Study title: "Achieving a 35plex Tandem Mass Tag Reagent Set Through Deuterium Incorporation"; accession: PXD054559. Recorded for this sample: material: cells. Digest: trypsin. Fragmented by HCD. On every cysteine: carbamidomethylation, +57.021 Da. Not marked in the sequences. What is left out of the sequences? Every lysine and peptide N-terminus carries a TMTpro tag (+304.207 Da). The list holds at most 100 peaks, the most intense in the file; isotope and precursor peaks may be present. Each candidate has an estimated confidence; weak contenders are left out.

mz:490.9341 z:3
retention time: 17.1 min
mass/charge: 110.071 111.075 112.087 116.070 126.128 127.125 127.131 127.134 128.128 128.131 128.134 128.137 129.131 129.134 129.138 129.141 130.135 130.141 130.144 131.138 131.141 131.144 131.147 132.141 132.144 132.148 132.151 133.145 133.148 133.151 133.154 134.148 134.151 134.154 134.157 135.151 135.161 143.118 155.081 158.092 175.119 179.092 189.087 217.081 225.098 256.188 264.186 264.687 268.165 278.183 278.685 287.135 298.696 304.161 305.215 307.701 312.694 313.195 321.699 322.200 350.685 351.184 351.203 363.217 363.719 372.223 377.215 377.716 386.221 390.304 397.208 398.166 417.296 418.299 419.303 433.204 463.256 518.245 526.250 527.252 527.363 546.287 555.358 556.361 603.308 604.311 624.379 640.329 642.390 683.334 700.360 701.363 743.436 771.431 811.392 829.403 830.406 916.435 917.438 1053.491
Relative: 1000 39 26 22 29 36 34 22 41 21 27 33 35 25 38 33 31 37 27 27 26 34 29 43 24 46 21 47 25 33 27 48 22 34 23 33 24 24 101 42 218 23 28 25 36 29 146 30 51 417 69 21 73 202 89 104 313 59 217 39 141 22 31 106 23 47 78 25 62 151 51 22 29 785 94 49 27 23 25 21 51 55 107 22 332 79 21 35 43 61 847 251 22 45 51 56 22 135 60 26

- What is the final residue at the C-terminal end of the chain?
  Arginine, i.e. R.

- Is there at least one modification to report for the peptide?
  The answer is no.

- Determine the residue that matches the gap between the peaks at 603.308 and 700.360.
  The observed gap, 97.052, agrees with the residue mass of proline (P), 97.053.

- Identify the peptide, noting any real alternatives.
  LHSEPGLEER (confidence 0.99)

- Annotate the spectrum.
  m/z 175.119: y1+
m/z 304.161: y2+
m/z 433.204: y3+
m/z 546.287: y4+
m/z 603.308: y5+
m/z 700.360: y6+
m/z 350.685: y6++
m/z 829.403: y7+
m/z 916.435: y8+
m/z 1053.491: y9+
m/z 418.299: b1+
m/z 555.358: b2+
m/z 278.183: b2++
m/z 642.390: b3+
m/z 321.699: b3++
m/z 771.431: b4+
m/z 386.221: b4++
m/z 463.256: b6++
m/z 158.092: y1-NH3+
m/z 287.135: y2-NH3+
m/z 683.334: y6-NH3+
m/z 811.392: y7-H2O+
m/z 518.245: y9-H2O++
m/z 624.379: b3-H2O+
m/z 312.694: b3-H2O++
m/z 377.215: b4-H2O++
m/z 390.304: a1+
m/z 527.363: a2+
m/z 743.436: a4+
m/z 155.081: internal PG
m/z 189.087: internal SE-CO
m/z 217.081: internal SE
m/z 225.098: internal HS
m/z 268.165: internal PGL
m/z 397.208: internal EPGL
m/z 526.250: internal PGLEE
m/z 110.071: H immonium
m/z 112.087: R-NH3 immonium
m/z 305.215: whole tag
m/z 126.128: tag reporter
m/z 127.125: tag reporter
m/z 127.131: tag reporter
m/z 127.134: tag reporter
m/z 128.128: tag reporter
m/z 128.131: tag reporter
m/z 128.134: tag reporter
m/z 128.137: tag reporter
m/z 129.131: tag reporter
m/z 129.134: tag reporter
m/z 129.138: tag reporter
m/z 129.141: tag reporter
m/z 130.135: tag reporter
m/z 130.141: tag reporter
m/z 130.144: tag reporter
m/z 131.138: tag reporter
m/z 131.141: tag reporter
m/z 131.144: tag reporter
m/z 131.147: tag reporter
m/z 132.141: tag reporter
m/z 132.144: tag reporter
m/z 132.148: tag reporter
m/z 132.151: tag reporter
m/z 133.145: tag reporter
m/z 133.148: tag reporter
m/z 133.151: tag reporter
m/z 133.154: tag reporter
m/z 134.148: tag reporter
m/z 134.151: tag reporter
m/z 134.154: tag reporter
m/z 134.157: tag reporter
m/z 135.151: tag reporter
m/z 135.161: tag reporter
m/z 111.075: H immonium 13C
m/z 278.685: b2++ 13C
m/z 313.195: b3-H2O++ 13C
m/z 322.200: b3++ 13C
m/z 351.184: y6++ 13C
m/z 377.716: b4-H2O++ 13C
m/z 419.303: b1+ 13C
m/z 556.361: b2+ 13C
m/z 604.311: y5+ 13C
m/z 701.363: y6+ 13C
m/z 830.406: y7+ 13C
m/z 917.438: y8+ 13C

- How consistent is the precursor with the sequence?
  Computed m/z 490.9339, giving +0.4 ppm error.

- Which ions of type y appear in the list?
  y1, y2, y3, y4, y5, y6, y7, y8 and y9.

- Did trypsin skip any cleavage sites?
  None.